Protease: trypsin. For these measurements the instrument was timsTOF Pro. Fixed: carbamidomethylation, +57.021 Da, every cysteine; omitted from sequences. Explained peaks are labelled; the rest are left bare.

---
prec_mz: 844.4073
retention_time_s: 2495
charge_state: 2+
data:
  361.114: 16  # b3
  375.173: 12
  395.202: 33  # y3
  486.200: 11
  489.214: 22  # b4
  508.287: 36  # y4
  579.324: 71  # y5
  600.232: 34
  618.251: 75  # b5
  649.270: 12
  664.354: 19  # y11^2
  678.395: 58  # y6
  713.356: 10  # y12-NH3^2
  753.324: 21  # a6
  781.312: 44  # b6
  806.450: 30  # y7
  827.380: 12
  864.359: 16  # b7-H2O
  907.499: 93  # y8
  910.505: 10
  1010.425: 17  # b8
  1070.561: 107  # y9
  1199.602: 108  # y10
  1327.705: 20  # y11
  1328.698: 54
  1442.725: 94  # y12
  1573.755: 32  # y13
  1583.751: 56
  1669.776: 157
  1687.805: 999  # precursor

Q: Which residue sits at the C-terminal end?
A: R = arginine.

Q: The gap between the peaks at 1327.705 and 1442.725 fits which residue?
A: The match is aspartate (D): gap 115.020, residue mass 115.027.

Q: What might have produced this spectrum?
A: {"NMDKEYTQVALYGR": "almost certain"}